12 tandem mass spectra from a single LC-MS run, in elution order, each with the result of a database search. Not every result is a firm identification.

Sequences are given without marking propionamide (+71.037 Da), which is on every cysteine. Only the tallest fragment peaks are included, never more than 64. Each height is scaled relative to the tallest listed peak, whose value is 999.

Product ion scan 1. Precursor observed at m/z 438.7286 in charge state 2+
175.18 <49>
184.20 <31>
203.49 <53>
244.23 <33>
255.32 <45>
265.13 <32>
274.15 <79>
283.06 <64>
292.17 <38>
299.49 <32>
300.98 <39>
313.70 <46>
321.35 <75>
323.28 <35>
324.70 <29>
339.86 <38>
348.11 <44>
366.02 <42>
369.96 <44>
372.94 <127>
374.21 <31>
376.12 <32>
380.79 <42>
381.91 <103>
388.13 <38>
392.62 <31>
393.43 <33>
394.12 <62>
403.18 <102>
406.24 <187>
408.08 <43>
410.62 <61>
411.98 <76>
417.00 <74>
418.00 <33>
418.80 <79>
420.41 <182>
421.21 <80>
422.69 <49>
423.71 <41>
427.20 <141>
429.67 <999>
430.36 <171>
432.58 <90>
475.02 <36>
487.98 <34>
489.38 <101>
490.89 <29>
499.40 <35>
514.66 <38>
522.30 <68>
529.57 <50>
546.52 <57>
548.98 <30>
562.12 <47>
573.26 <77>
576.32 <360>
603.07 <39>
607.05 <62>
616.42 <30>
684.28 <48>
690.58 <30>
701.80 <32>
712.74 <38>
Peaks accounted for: 175.18 [y1], 274.15 [y2], 489.38 [y4], 576.32 [y5], 381.91 [y7++], 388.13 [b5], 372.94 [y7-H2O++], 429.67 [precursor-H2O++]
Best match: GGSVSSQVR, 85%
Explained intensity: 37%
Protein's organism: Eubacterium maltosivorans
Observed mass: 875.443 Da

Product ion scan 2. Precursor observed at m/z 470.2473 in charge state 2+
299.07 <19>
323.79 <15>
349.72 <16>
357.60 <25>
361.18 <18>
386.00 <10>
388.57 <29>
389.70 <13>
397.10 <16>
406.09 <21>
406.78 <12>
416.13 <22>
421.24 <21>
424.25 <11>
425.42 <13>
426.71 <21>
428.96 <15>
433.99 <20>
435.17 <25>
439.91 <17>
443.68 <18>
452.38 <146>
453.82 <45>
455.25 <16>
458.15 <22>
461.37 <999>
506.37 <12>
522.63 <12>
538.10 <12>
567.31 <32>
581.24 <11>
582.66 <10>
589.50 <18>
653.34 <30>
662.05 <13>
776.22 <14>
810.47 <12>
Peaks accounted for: 567.31 [y5], 458.15 [a5], 461.37 [precursor-H2O++]
Best match: EGGEIGHLK, 50%
Observed mass: 938.480 Da

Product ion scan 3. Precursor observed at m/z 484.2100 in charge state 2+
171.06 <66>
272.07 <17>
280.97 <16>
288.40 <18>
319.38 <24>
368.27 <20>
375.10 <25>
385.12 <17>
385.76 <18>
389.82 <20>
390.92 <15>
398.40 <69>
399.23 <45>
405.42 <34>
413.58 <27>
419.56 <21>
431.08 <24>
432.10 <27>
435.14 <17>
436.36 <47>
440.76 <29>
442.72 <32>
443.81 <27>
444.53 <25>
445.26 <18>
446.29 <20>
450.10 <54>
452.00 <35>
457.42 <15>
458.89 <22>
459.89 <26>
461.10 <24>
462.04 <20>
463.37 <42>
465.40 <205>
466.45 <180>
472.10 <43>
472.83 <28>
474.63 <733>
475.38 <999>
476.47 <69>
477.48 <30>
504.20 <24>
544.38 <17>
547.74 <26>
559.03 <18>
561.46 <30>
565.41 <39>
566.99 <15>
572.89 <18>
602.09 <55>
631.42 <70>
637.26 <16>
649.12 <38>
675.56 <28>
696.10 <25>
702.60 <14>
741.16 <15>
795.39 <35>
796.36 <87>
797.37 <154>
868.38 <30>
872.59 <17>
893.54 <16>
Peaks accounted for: no ion series assigned
Best match: not identified
Observed mass: 966.405 Da

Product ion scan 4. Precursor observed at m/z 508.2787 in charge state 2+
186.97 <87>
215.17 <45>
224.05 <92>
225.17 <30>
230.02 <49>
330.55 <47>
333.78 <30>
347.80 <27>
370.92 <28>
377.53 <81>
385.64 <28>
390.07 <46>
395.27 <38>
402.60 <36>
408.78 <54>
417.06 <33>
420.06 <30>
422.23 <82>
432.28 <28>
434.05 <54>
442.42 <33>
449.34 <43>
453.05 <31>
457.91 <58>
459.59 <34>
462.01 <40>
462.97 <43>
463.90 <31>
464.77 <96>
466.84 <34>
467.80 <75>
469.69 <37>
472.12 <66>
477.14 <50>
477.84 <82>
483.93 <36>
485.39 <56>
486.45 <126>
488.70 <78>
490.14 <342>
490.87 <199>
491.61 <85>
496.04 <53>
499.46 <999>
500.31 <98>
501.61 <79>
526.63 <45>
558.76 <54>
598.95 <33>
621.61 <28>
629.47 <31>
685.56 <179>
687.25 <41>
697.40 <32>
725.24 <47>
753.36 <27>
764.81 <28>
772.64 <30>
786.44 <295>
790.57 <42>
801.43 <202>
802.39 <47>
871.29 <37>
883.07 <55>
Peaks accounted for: 685.56 [y6], 786.44 [y7], 499.46 [precursor-H2O++]
Best match: TQTSPVQVR, 45%
Observed mass: 1014.543 Da

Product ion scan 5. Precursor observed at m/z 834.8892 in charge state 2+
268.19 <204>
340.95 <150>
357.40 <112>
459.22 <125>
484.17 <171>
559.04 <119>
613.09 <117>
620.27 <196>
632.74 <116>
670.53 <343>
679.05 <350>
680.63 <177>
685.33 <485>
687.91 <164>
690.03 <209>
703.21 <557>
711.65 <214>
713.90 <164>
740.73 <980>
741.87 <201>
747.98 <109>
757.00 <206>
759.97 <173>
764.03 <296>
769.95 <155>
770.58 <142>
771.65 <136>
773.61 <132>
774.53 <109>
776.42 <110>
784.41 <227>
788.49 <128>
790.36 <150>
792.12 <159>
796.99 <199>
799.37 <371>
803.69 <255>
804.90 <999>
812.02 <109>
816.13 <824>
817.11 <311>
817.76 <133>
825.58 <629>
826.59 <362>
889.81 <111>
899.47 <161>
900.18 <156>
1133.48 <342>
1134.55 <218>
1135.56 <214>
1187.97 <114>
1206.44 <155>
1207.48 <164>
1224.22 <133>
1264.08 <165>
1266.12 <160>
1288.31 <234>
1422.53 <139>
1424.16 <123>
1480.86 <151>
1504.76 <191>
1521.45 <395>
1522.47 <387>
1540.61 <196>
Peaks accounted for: no ion series assigned
Best match: unassigned
Observed mass: 1667.764 Da

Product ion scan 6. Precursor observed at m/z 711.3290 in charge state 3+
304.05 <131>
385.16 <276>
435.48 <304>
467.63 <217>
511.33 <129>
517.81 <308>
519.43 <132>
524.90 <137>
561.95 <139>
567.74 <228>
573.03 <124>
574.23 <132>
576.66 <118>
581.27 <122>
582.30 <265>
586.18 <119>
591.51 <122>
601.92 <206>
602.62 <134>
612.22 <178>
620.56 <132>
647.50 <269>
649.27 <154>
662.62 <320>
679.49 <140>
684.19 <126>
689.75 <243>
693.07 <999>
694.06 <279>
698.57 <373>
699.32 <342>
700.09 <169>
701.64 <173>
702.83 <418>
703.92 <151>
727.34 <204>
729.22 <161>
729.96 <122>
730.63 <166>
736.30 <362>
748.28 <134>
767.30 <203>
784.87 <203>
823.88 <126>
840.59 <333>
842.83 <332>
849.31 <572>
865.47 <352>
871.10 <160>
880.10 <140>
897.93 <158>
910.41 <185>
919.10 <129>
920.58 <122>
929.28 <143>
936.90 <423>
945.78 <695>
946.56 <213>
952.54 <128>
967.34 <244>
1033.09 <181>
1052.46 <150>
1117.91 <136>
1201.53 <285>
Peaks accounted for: 435.48 [y3], 679.49 [y5], 736.30 [y6], 865.47 [y7], 952.54 [y8], 945.78 [y16++], 699.32 [b12++], 727.34 [b13++], 784.87 [b14++], 849.31 [b15++], 897.93 [b16++], 840.59 [b15-H2O++]
Best match: LQNSDKVFTFSEGDEPYR, 85%
Explained intensity: 26%
Protein's organism: Eubacterium maltosivorans
Observed mass: 2130.965 Da

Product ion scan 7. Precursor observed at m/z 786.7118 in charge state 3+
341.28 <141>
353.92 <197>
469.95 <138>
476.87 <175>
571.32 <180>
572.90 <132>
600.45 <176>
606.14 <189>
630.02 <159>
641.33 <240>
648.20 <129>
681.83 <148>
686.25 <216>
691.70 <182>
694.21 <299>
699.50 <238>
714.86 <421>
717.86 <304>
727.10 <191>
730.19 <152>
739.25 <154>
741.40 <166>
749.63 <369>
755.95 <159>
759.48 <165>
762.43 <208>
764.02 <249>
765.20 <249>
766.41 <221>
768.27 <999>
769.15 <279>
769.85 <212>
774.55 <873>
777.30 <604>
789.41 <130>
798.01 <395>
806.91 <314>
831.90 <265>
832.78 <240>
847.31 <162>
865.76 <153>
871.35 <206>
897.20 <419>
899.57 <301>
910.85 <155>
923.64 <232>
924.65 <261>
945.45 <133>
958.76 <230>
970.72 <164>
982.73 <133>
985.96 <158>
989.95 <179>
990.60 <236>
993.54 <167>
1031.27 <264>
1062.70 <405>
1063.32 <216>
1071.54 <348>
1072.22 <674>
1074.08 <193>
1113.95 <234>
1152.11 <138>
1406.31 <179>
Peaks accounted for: no ion series assigned
Best match: unknown
Observed mass: 2357.114 Da

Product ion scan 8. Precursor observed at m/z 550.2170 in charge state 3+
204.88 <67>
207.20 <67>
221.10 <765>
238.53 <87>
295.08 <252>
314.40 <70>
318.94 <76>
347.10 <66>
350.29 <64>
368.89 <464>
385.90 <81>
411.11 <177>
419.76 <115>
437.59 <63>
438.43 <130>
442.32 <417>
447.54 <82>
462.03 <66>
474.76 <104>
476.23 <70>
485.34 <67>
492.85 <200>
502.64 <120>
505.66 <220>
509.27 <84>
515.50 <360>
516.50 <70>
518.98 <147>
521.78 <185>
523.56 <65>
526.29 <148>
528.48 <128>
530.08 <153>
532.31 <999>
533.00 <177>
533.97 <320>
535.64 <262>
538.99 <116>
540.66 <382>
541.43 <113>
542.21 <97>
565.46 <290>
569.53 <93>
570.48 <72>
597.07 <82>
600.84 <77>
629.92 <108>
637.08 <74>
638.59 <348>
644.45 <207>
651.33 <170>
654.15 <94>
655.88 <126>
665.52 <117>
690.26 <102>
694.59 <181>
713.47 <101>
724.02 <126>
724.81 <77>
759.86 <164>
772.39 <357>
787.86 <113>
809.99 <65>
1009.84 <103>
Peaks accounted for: no ion series assigned
Best match: not identified
Observed mass: 1647.629 Da

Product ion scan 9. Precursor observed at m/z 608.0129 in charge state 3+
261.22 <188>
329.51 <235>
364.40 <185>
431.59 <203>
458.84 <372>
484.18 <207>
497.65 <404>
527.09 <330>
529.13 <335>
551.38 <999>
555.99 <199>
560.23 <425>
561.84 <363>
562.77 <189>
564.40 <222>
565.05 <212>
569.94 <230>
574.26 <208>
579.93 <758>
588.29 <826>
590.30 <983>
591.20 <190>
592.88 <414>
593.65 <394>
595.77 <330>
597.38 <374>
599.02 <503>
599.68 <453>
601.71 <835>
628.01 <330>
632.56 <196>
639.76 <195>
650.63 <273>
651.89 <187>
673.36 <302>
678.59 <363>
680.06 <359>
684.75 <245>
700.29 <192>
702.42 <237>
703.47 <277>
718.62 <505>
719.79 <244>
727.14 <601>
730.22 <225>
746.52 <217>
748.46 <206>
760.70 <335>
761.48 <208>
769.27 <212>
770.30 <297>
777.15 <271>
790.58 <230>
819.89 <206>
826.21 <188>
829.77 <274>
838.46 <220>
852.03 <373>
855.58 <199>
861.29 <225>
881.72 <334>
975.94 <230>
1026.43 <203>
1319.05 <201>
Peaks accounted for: no ion series assigned
Best match: no peptide assigned
Observed mass: 1821.017 Da

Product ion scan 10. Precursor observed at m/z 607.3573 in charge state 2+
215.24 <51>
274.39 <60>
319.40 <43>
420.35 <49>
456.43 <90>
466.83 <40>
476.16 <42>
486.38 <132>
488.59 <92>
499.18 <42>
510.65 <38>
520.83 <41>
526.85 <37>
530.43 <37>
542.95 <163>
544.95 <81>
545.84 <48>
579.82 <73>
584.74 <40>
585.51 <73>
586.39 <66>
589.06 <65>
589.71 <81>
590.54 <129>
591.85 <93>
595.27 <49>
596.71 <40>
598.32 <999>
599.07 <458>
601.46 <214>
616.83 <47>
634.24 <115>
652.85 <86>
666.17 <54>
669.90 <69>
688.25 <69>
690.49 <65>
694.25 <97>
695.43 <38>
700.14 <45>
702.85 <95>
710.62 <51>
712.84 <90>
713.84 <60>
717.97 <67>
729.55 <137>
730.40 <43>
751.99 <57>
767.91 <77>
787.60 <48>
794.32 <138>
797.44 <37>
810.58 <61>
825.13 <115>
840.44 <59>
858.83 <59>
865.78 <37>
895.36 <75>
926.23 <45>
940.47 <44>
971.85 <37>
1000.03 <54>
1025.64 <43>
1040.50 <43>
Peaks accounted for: no ion series assigned
Best match: no confident match
Observed mass: 1212.700 Da

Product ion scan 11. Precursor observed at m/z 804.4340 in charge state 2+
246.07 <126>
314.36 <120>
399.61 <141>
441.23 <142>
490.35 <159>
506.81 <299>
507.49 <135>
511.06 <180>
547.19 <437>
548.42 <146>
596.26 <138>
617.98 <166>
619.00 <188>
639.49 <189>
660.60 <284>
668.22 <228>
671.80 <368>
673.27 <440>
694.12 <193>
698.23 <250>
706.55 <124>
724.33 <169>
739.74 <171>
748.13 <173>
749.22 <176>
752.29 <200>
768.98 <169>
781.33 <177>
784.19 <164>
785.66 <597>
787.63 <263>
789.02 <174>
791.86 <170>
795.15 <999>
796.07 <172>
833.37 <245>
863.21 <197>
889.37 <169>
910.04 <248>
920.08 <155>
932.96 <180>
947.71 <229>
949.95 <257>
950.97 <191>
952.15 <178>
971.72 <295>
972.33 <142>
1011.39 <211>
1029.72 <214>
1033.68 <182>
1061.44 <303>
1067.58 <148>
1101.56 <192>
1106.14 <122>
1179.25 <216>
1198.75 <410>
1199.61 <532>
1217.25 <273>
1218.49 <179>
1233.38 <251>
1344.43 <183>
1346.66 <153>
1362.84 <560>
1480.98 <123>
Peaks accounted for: 246.07 [y2], 490.35 [y4], 547.19 [y5], 673.27 [y12++], 748.13 [b6], 1061.44 [b9], 1362.84 [b12], 972.33 [y9-NH3], 1101.56 [b10-NH3], 795.15 [precursor-H2O++]
Best match: YVKDLESLIGEDVK, 50%
Observed mass: 1606.853 Da

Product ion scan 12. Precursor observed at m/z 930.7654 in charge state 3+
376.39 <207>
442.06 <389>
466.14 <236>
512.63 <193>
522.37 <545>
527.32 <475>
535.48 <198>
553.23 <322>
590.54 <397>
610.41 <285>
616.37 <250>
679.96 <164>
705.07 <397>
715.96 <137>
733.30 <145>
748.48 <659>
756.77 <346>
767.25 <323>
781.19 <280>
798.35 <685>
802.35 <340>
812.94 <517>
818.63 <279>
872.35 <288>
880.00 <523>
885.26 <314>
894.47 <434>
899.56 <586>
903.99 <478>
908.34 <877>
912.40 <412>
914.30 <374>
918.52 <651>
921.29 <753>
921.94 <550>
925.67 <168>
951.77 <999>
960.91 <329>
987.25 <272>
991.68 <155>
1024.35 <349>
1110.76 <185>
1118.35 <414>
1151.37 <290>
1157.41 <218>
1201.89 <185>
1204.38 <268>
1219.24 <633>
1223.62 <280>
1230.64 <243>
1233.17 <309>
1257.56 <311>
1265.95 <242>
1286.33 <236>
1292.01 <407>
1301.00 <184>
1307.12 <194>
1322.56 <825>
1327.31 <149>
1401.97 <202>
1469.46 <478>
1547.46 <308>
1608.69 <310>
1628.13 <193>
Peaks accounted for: 590.54 [y5], 802.35 [y14++], 987.25 [y17++], 553.23 [b5], 1151.37 [b20++], 1201.89 [b21++], 1265.95 [b22++], 1322.56 [b23++], 1110.76 [y19-H2O++], 1223.62 [y21-H2O++]
Best match: VINPETYIEQEAGSYMEMDTTQIK, 60%
Observed mass: 2789.274 Da

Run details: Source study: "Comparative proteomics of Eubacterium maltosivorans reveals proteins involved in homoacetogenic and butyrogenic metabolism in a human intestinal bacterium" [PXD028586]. Sample origin: Eubacterium maltosivorans. Eubacterium maltosivorans, a human intestinal acetogen, was grown on lactate plus acetate, on H2/CO2, or on glucose to find proteins involved in lactate use and in the Wood-Ljungdahl pathway. Cell proteomes from each growth condition (three biological replicates each) were compared. Experimental condition: material: cells; time: late exponential phase. The digestion used trypsin. The spectra come from LTQ Orbitrap, and fragmentation was by CID. Expect fragment mass errors of up to 0.5 m/z.